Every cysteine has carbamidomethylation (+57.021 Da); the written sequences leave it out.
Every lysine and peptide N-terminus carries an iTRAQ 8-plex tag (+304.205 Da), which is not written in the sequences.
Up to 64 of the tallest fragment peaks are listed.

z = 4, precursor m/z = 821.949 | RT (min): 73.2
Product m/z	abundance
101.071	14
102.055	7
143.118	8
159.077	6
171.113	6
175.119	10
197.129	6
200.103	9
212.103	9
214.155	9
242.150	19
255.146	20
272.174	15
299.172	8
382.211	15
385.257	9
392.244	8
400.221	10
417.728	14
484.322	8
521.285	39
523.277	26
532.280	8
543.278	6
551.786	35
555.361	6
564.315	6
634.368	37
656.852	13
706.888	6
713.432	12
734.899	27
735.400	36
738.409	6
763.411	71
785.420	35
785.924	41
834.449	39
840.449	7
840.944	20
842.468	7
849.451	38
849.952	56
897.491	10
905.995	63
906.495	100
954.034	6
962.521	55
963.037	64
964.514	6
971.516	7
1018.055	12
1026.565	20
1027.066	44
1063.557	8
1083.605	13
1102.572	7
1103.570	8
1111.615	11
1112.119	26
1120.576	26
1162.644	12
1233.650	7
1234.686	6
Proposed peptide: SELEAQTGLQILQTGVGQREESAAVLPR - confident
Molecular formula: C133[13C]7H238N41[15N]O48
Monoisotopic mass: 3283.7679 Da
Bond coverage: 23 of 27
Protein: Receptor-type tyrosine-protein phosphatase-like N (Ptprn, Q63259)
Order taken from the database: Q10-I11, G15-V16, G17-Q18, S22-A23
Identified fragments: 101.071 is immonium Q | 102.055 is immonium E | 143.118 is int(GL-CO) | 159.077 is int(TG) | 171.113 is int(GL) | 175.119 is y1+ | 200.103 is int(AQ) | 214.155 is int(LQ-CO) | 242.150 is int(LQ) | 255.146 is y2-NH3+ | 272.174 is y2+ | 299.172 is int(GLQ) | 385.257 is y3+ | 392.244 is b1+ | 400.221 is int(QTGL) | 484.322 is y4+ | 521.285 is b2+ | 555.361 is y5+ | 564.315 is y10++ | 634.368 is b3+ | 656.852 is y12++ | 713.432 is y7+ | 734.899 is y14++ | 735.400 is y14++ isotope | 763.411 is b4+ | 785.420 is y15++ | 785.924 is y15++ isotope | 834.449 is b5+ | 840.449 is y16-H2O++ | 840.944 is y16-NH3++ | 842.468 is y8+ | 849.451 is y16++ | 849.952 is y16++ isotope | 897.491 is y17-NH3++ | 905.995 is y17++ | 906.495 is y17++ isotope | 954.034 is y18-NH3++ | 962.521 is b6+ | 971.516 is y9+ | 1018.055 is y19-NH3++ | 1026.565 is y19++ | 1027.066 is y19++ isotope | 1063.557 is b7+ | 1102.572 is b8-H2O+ | 1103.570 is b8-NH3+ | 1111.615 is y21++ | 1112.119 is y21++ isotope | 1120.576 is b8+ | 1233.650 is b9+

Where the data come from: Organism(s): Rattus rattus. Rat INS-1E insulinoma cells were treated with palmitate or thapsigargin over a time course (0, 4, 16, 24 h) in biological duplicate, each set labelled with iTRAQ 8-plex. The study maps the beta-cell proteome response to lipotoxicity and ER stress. Conditions of this sample: material: INS-1E insulinoma cells; strain: INS-1E. Protease for the digest: trypsin. Spectra were acquired by HCD fragmentation; the instrument was LTQ Orbitrap Velos.